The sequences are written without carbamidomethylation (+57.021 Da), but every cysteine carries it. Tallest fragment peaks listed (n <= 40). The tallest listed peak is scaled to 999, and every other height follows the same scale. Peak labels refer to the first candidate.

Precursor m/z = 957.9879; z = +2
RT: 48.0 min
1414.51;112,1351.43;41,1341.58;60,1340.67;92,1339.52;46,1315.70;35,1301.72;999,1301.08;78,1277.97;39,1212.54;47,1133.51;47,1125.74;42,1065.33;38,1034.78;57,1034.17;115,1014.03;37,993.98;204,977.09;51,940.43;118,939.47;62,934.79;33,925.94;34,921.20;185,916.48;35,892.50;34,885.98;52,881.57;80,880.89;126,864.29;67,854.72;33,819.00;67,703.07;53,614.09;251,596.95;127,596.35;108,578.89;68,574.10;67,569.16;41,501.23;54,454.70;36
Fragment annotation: {"b5": 501.23, "y5": 574.10, "b6-18": 596.35, "b6-17": 596.95, "b6": 614.09, "y6": 703.07, "b9-17": 864.29, "b9": 881.57, "y8": 921.20, "y9": 1034.17, "b11": 1065.33, "y10": 1133.51, "b12": 1212.54, "y12": 1301.72, "y13": 1414.51}
Likeliest peptide: AADNEIPAVIAFELNDGR
Confidence: highly likely
Mods: none; Elemental formula: C83H131N23O29; Bonds covered: 8 of 17; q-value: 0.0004; Species: Trichococcus patagoniensis

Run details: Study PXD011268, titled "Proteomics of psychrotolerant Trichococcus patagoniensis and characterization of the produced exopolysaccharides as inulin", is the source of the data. Sample species: Trichococcus patagoniensis. Recorded for this sample: strain: DSM 18806T; material: cells; treatment: growth at 0 °C; extract: French press lysate, in-gel tryptic digest; fraction: gel slice b. Proteolysis: trypsin. Recorded with CID fragmentation (instrument: LTQ Orbitrap). Fragment m/z values are accurate only to about 0.5.